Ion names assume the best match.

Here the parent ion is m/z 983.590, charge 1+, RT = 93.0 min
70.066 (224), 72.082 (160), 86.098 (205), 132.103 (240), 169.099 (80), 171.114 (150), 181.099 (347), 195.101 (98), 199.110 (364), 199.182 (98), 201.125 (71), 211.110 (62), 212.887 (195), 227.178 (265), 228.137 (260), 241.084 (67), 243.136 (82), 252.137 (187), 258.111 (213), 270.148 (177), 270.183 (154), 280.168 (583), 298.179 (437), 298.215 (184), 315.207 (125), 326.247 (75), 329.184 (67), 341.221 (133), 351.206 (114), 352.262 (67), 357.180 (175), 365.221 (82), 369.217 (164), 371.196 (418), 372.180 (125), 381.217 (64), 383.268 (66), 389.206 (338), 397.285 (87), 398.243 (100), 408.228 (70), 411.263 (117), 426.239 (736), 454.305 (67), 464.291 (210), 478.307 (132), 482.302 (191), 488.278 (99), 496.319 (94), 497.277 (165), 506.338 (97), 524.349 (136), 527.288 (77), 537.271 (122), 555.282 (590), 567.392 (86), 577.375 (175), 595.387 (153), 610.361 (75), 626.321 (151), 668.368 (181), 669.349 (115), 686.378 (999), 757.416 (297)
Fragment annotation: 132.103 y1, 389.206 y3, 488.278 y4, 686.378 y6, 757.416 y7, 227.178 b2, 298.215 b3, 496.319 b5, 595.387 b6, 243.136 y2-H2O, 371.196 y3-H2O, 668.368 y6-H2O, 669.349 y6-NH3, 478.307 b5-H2O, 577.375 b6-H2O, 199.182 a2, 567.392 a6, 252.137 int(APT-H2O), 270.148 int(APT), 280.168 int(PTV-H2O), 298.179 int(PTV), 329.184 int(TVQ), 357.180 int(VQE), 369.217 int(APTV), 426.239 int(PTVQ), 555.282 int(PTVQE), 70.066 Imm-P, 72.082 Imm-V, 86.098 Imm-L/I
Top hit: ILAPTVQEL (secure)
Elemental formula: C45H78N10O14
Theoretical neutral mass: 982.5699 Da
Matched intensity: 63%
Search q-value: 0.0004
Source protein: ATP-dependent RNA helicase DDX1 (DDX1, Q92499)
Species: Homo sapiens
Observed mass: 982.583 Da
Order not fixed by the main ion series: P4-T5, Q7-E8

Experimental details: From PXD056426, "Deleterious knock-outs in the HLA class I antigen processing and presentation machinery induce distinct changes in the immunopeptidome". Sample origin: Homo sapiens. Recorded for this sample: strain: HAP1; material: cultured cells; extract: HLA class I immunopeptides (W6/32 immunoprecipitation). Note that the peptides were measured with no protease digestion. Spectra from Q Exactive HF, fragmentation method HCD.